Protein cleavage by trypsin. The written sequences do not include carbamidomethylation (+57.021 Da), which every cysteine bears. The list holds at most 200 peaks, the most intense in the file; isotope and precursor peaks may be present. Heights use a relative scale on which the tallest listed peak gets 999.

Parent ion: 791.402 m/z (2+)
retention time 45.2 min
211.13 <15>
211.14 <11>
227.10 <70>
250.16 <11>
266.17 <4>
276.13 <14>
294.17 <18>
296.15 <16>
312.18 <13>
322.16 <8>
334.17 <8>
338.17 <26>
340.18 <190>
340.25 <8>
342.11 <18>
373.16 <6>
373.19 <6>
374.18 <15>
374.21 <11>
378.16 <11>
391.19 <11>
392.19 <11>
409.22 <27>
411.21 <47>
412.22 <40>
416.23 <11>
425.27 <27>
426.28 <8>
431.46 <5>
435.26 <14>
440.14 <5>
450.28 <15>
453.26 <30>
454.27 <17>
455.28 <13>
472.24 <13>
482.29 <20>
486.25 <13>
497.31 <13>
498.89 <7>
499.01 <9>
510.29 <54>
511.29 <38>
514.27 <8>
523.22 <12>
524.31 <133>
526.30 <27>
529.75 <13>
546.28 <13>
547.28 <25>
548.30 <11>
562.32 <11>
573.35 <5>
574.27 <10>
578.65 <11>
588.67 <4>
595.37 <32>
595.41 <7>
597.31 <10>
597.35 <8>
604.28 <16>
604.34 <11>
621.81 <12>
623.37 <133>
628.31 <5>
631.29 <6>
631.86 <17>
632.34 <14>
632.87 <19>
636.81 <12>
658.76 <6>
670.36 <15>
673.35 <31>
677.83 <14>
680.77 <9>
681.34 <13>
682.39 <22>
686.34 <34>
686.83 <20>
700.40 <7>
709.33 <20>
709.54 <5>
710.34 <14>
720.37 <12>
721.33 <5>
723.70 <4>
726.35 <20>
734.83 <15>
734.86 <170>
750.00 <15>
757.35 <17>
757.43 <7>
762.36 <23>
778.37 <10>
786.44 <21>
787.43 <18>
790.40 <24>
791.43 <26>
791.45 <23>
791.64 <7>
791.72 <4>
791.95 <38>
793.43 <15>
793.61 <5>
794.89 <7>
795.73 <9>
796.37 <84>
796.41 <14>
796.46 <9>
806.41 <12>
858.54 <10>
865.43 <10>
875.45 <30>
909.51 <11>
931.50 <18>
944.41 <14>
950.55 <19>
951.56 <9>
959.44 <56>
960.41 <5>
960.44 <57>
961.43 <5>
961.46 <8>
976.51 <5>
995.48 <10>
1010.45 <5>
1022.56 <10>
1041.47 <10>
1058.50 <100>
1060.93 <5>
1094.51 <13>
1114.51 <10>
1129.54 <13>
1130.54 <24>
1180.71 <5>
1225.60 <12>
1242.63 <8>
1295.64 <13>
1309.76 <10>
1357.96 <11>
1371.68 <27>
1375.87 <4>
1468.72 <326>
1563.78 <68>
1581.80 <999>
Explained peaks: 338.17: y(2) +YR, 409.22: y(3) +A, 546.28: y(4) +H, 709.33: y(5) +Y, 796.37: y(6) +S, 959.44: y(7) +Y, 1058.50: y(8) +V, 529.75: y(8)^2, 1129.54: y(9) +A, 1242.63: y(10) +I, 621.81: y(10)^2, 1371.68: y(11) +E, 686.34: y(11)^2, 1468.72: y(12) +P, 734.86: y(12)^2, 211.14: b(2) +LP, 340.18: b(3) +E, 453.26: b(4) +I, 524.31: b(5) +A, 623.37: b(6) +V, 786.44: b(7) +Y, 778.37: y(6)-H2O, 1041.47: y(8)-NH3, 1225.60: y(10)-NH3, 677.83: y(11)-NH3^2, 726.35: y(12)-NH3^2, 435.26: b(4)-H2O, 312.18: a(3), 425.27: a(4), 1581.80: precursor, 510.29: int(PEIAV), 673.35: int(PEIAVY), 426.28: a(4) iso1, 454.27: b(4) iso1, 511.29: int(PEIAV) iso1, 960.44: y(7) iso1
Ranked matches: {"LPEIAVYSYHAYR": "almost certain, 99%"}
PTMs: none | Cleavages seen: 11 of 12 | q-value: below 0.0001 | Precursor neutral mass: 1580.789 Da | Order not fixed by the main ion series: Y12-R13